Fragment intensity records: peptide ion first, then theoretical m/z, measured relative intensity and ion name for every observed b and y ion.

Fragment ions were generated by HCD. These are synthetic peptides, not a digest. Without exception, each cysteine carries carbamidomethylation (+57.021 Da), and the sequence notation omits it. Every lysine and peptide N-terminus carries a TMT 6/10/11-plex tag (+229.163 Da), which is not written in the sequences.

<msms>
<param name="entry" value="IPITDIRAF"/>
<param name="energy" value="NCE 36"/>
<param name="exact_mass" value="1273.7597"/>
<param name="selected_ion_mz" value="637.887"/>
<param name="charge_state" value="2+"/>
<m_z>166.086 237.123 343.254 393.224 440.307 506.309 519.829 553.391 621.336 654.439 722.383 769.466 835.467 882.550 932.520</m_z>
<relInt>2.00 2.00 52.98 3.00 2.00 100.00 8.00 5.00 1.00 3.00 4.00 45.00 2.00 2.00 70.02</relInt>
<annotation>"y1" "y2" "b1" "y3" "b2" "y4" "b7(2+)" "b3" "y5" "b4" "y6" "b5" "y7" "b6" "y8"</annotation>
</msms>

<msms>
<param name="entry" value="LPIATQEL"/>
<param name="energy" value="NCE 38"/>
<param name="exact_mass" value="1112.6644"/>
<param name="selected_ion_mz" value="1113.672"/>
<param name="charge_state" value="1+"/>
<m_z>132.102 261.145 343.254 389.203 440.307 553.391 624.428 725.476 771.425 853.534 982.577</m_z>
<relInt>3.00 1.00 100.00 1.00 23.00 23.00 16.00 5.00 2.00 3.00 2.00</relInt>
<annotation>"y1" "y2" "b1" "y3" "b2" "b3" "b4" "b5" "y7" "b6" "b7"</annotation>
</msms>

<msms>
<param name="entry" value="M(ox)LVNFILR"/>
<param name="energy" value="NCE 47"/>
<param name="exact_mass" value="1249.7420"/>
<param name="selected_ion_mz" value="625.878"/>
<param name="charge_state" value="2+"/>
<m_z>175.119 288.203 377.206 401.287 490.290 548.355 589.358 662.398 703.401 761.467 850.469 874.551</m_z>
<relInt>100.00 13.00 9.00 6.00 8.00 8.00 5.00 8.00 13.00 11.00 2.00 14.00</relInt>
<annotation>"y1" "y2" "b1" "y3" "b2" "y4" "b3" "y5" "b4" "y6" "b5" "y7"</annotation>
</msms>

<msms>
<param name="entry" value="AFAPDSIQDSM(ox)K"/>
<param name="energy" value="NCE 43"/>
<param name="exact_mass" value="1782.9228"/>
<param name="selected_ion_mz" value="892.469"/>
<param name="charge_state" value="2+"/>
<m_z>301.207 376.276 448.276 519.313 610.343 616.366 731.393 818.425 931.509 1059.567 1174.594</m_z>
<relInt>99.02 28.00 100.00 58.01 3.00 1.00 27.00 13.00 4.00 2.00 5.00</relInt>
<annotation>"b1" "y1" "b2" "b3" "y3" "b4" "b5" "b6" "b7" "b8" "b9"</annotation>
</msms>

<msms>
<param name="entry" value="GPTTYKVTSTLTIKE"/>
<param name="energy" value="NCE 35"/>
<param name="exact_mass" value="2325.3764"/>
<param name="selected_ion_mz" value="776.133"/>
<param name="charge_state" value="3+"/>
<m_z>287.192 505.318 553.834 586.340 603.368 618.402 653.892 697.408 719.450 747.932 804.474 832.534 854.998 911.540 933.582 1020.614 1121.661</m_z>
<relInt>66.65 83.35 100.00 16.66 83.35 50.00 66.65 33.33 66.65 50.00 33.33 33.33 50.00 16.66 16.66 66.65 33.33</relInt>
<annotation>"b1" "y2" "b6(2+)" "b4" "b7(2+)" "y3" "b8(2+)" "b9(2+)" "y4" "b10(2+)" "b11(2+)" "y5" "b12(2+)" "b13(2+)" "y6" "y7" "y8"</annotation>
</msms>

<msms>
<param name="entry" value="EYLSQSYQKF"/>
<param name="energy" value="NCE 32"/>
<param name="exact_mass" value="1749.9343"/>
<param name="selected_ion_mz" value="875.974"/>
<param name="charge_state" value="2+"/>
<m_z>359.213 522.276 523.344 635.360 651.403 722.392 793.435 814.466 850.451 901.498 937.483 1029.557 1100.546 1116.589 1228.605 1229.673 1392.736</m_z>
<relInt>93.02 91.02 54.00 85.01 45.00 48.00 100.00 40.99 50.98 71.00 49.00 30.00 25.00 93.02 38.99 48.00 52.00</relInt>
<annotation>"b1" "b2" "y2" "b3" "y3" "b4" "b9(2+)" "y4" "b5" "y5" "b6" "y6" "b7" "y7" "b8" "y8" "y9"</annotation>
</msms>

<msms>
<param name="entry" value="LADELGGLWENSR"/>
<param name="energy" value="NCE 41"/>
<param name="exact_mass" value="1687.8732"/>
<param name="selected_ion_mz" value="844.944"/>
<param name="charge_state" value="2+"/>
<m_z>175.119 262.151 343.254 376.194 414.291 505.237 529.318 658.361 691.316 771.445 804.400 828.466 861.421 885.488 918.443 998.572 1031.527 1160.569 1184.651 1275.596 1313.694 1346.634</m_z>
<relInt>50.00 18.99 62.99 47.00 26.00 12.00 100.00 60.99 12.00 18.99 6.00 22.00 9.00 70.02 18.01 26.00 23.00 39.99 4.00 9.00 2.00 18.01</relInt>
<annotation>"y1" "y2" "b1" "y3" "b2" "y4" "b3" "b4" "y5" "b5" "y6" "b6" "y7" "b7" "y8" "b8" "y9" "y10" "b9" "y11" "b10" "y12"</annotation>
</msms>

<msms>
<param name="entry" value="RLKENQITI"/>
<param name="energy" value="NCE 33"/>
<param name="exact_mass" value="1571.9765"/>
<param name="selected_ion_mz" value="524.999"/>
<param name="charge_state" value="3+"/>
<m_z>132.102 193.639 233.150 428.810 493.332 550.353 614.382 670.924 721.448</m_z>
<relInt>27.91 6.98 79.10 4.65 32.57 20.94 100.00 60.48 25.58</relInt>
<annotation>"y1" "b1(2+)" "y2" "b3(2+)" "b4(2+)" "b5(2+)" "b6(2+)" "b7(2+)" "b8(2+)"</annotation>
</msms>

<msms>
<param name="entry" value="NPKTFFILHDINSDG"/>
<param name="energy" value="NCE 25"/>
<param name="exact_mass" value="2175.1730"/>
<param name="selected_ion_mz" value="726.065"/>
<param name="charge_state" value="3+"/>
<m_z>191.066 278.098 344.213 392.141 505.225 523.824 597.358 620.252 653.900 710.442 757.311 778.971 836.485 893.027 916.991</m_z>
<relInt>6.25 9.37 9.37 28.13 12.50 25.00 31.24 9.37 84.36 100.00 25.00 65.60 78.11 37.49 9.37</relInt>
<annotation>"y2" "y3" "b1" "y4" "y5" "b5(2+)" "b6(2+)" "y6" "b7(2+)" "b8(2+)" "y7" "b9(2+)" "b10(2+)" "b11(2+)" "y14(2+)"</annotation>
</msms>